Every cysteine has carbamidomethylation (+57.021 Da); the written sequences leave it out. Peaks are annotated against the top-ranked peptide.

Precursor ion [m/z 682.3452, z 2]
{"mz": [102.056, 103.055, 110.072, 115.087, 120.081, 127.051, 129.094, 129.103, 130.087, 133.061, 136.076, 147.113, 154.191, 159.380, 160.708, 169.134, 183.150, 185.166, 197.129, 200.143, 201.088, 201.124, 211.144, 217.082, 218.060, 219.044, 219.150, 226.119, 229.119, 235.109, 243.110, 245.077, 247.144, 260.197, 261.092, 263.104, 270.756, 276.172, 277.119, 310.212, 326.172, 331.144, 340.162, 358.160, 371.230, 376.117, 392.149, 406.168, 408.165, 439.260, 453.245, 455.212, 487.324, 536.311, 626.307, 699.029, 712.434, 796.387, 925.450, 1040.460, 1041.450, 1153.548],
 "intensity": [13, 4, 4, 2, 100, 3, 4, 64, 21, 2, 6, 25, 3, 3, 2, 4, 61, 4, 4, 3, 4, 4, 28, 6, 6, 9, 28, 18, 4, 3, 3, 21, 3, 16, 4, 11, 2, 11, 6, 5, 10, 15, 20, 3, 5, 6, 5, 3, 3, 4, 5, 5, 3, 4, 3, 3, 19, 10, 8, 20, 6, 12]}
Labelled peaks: 147.113 [y1]; 260.197 [y2]; 536.311 [y4]; 796.387 [y6]; 925.450 [y7]; 1040.460 [y8]; 1153.548 [y9]; 211.144 [b2]; 439.260 [b4]; 129.103 [y1-18]; 130.087 [y1-17]; 371.230 [y3-18]; 183.150 [a2]; 201.124 [ID-28 internal]; 217.082 [DE-28 internal]; 229.119 [ID internal]; 245.077 [DE internal]; 261.092 [EM internal]; 277.119 [EF internal]; 326.172 [PID internal]; 358.160 [IDE internal]; 376.117 [DEM internal]; 455.212 [PIDE internal]; 102.056 [imm(E)]; 120.081 [imm(F)]
Best match: LPIDEMEFELK, 99%
Monoisotopic mass: 1362.6741 Da
Mass error: +1.3 ppm
Backbone bonds with an ion: 7 of 10
Residues the ladder does not order: L1-P2, M6-E7, F8-E9

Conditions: Protein cleavage by trypsin. The measurements used Q Exactive as the mass spectrometer and HCD for fragmentation.